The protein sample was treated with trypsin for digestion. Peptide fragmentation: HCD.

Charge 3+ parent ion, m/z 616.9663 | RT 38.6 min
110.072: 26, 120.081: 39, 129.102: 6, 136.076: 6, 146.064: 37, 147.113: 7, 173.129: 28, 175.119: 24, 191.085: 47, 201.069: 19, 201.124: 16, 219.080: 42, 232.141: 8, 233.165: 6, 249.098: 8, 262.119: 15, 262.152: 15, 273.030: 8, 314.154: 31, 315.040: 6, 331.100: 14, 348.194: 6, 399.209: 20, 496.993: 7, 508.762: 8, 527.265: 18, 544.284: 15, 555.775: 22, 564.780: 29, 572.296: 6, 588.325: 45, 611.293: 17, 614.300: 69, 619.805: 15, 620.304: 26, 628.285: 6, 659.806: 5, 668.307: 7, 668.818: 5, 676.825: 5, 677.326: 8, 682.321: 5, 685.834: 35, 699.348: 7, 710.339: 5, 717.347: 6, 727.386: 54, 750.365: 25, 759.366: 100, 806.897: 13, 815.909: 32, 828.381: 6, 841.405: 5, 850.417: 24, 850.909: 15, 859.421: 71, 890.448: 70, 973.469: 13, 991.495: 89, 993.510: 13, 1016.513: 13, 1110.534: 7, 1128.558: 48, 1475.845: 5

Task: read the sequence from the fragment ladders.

A neutral mass of 1847.877 Da follows from the precursor at m/z 616.9663 with charge 3+.

y series from the C-terminal end, starting value H2O + H+ (19.018):
y1 175.119: +156.101 = R
y2 262.152: +87.033 = S
y3 399.209: +137.057 = H
y4 527.265: +128.056 = Q
y5 614.300: +87.035 = S
y6 727.386: +113.086 = L/I
y7 890.448: +163.062 = Y
y8 991.495: +101.047 = T
y9 1128.558: +137.063 = H
Taking the last y ion from MH+ leaves 720.33 = a gap, not read here

Reading, N- to C-terminus: <720.33>HTYLSQHSR (unresolved stretches are given as masses). Leu and Ile weigh the same, so both are written L.

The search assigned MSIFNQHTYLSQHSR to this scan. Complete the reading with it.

720.33 = MSIFNQ (calculated 720.326)
Whole peptide: calculated 1847.874 Da, measured 1847.877.

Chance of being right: 99%
Fragment ions:
110.072	Imm-H
120.081	Imm-F
136.076	Imm-Y
173.129	SI-CO internal
175.119	y1
191.085	a2
201.069	b2-H2O
201.124	SI internal
219.080	b2
262.119	FN internal
262.152	y2
314.154	b3-H2O
348.194	SIF internal
399.209	y3
527.265	y4
555.775	y9-H2O^2
564.780	y9^2
611.293	parent-NH3^3
614.300	y5
619.805	y10-H2O^2
620.304	y10-NH3^2
676.825	y11-H2O^2
677.326	y11-NH3^2
685.834	y11^2
727.386	y6
750.365	y12-H2O^2
759.366	y12^2
806.897	y13-H2O^2
815.909	y13^2
850.417	y14-H2O^2
850.909	y14-NH3^2
859.421	y14^2
890.448	y7
991.495	y8
1110.534	y9-H2O
1128.558	y9